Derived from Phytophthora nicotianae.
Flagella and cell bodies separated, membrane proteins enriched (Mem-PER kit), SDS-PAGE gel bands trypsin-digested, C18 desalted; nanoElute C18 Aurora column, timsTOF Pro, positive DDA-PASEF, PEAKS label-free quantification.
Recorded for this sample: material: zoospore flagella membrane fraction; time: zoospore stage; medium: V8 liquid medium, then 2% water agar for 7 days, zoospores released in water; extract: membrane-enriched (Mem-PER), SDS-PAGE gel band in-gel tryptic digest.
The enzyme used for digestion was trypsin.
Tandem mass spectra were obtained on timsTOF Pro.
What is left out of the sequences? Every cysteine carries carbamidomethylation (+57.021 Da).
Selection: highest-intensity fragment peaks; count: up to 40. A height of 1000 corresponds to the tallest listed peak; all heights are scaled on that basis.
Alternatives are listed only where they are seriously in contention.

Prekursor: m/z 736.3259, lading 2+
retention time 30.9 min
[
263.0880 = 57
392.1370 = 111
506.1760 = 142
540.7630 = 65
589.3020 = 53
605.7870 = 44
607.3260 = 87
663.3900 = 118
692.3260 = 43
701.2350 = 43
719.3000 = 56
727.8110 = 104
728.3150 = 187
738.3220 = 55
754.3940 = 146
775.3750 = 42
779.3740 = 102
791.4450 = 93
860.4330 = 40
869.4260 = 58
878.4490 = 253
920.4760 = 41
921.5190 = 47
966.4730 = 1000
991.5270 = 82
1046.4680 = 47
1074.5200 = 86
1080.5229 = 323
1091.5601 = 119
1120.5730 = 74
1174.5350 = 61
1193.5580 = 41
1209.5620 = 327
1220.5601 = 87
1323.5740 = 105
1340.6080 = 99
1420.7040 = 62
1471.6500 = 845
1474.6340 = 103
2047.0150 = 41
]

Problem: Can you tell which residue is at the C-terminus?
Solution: R, arginine.

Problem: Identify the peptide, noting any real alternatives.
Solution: MMENPDFFEGVR (99%)

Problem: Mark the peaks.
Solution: 966.4730 [y8] | 1471.6500 [parent] | 1209.5620 [y10] | 1080.5229 [y9] | 754.3940 [y6] | 506.1760 [b4] | 392.1370 [b3] | 1323.5740 [y11-NH3] | 727.8110 [parent-NH3++] | 1340.6080 [y11] | 607.3260 [y5] | 540.7630 [y9++] | 869.4260 [y7] | 263.0880 [b2] | 701.2350 [b6-NH3]

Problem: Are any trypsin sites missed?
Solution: None were missed.

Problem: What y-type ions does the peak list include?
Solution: y5, y6, y7, y8, y9, y10 and y11.

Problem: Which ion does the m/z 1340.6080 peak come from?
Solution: For m/z 1340.6080, the assignment is y11: the last 11 residues (MENPDFFEGVR), charge 1+.

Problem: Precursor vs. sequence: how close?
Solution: The calculated m/z comes out at 736.3209, for an error of +6.8 ppm.